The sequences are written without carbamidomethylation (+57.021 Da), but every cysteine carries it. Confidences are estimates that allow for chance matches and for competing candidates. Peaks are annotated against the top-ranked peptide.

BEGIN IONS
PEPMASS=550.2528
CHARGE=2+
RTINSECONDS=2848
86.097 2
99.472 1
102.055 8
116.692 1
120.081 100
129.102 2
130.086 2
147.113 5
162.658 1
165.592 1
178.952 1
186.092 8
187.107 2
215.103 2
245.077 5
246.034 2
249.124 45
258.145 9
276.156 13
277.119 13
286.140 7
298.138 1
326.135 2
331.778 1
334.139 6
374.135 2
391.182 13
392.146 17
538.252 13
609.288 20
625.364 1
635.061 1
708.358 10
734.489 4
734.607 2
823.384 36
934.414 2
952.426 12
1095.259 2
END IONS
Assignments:
| m/z | ion |
|---|---|
| 102.055 | imm. E |
| 120.081 | imm. F |
| 129.102 | y1-H2O+ |
| 130.086 | y1-NH3+ |
| 147.113 | y1+ |
| 187.107 | int. DV-CO |
| 215.103 | int. DV |
| 245.077 | int. ED |
| 249.124 | a2+ |
| 258.145 | y2-H2O+ |
| 276.156 | y2+ |
| 277.119 | b2+ |
| 286.140 | int. DVA |
| 334.139 | int. AFD |
| 374.135 | b3-H2O+ |
| 391.182 | y3+ |
| 392.146 | b3+ |
| 538.252 | y4+ |
| 609.288 | y5+ |
| 708.358 | y6+ |
| 823.384 | y7+ |
| 934.414 | y8-H2O+ |
| 952.426 | y8+ |
Assignment: FEDVAFDEK, 0.99
Modified residues: none | Chemical formula: C50H70N10O18 | Mass error: +3.7 ppm | Intensity explained: 91% | Protein's organism: Homo sapiens | Measured neutral mass: 1098.491 Da | Order taken from the database: none

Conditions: Taxon: Homo sapiens. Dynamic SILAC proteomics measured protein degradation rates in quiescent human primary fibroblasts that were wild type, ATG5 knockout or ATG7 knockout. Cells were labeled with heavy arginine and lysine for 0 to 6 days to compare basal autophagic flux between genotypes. The sample: strain: HCA2-hTert; material: primary fibroblasts; genotype: wild type; treatment: heavy SILAC labeling (13C6 Arg, 13C6 Lys); time: 4 days of labeling; medium: SILAC MEM with 15% dialyzed FBS; setting: confluent quiescent culture; fraction: 1. Fragment ions were generated by HCD.